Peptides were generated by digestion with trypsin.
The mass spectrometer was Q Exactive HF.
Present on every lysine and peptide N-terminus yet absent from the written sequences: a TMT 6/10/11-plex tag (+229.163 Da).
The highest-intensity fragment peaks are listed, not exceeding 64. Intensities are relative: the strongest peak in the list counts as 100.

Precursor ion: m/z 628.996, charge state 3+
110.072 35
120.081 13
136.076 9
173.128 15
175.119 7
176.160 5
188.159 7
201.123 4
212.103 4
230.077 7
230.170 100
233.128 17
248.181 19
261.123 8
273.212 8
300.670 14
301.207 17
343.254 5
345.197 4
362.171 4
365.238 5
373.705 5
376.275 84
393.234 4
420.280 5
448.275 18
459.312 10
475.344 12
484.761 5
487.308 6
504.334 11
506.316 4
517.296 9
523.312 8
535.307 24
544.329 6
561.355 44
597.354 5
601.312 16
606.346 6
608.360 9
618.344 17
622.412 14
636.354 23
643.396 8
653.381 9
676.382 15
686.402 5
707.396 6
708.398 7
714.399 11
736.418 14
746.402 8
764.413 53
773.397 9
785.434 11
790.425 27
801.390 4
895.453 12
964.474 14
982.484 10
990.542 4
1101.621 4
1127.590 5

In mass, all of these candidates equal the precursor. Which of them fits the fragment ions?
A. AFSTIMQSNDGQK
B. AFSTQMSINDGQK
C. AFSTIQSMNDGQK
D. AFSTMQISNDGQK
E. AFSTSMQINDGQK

(B)
How many b and y ions does each candidate match? 9 for A, 13 for B, 9 for C, 11 for D and 10 for E.

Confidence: high
Marked peaks: 376.28 y1, 504.33 y2, 561.36 y3, 676.38 y4, 790.43 y5, 990.54 y7, 301.21 b1, 448.28 b2, 535.31 b3, 636.35 b4, 764.41 b5, 895.45 b6, 982.48 b7, 487.31 y2-NH3, 544.33 y3-NH3, 773.40 y5-NH3, 517.30 b3-H2O, 618.34 b4-H2O, 746.40 b5-H2O, 964.47 b7-H2O, 273.21 a1, 420.28 a2, 608.36 a4, 736.42 a5, 173.13 SI-CO internal, 201.12 SI internal, 230.08 ND internal, 120.08 imm(F), 230.17 cleaved tag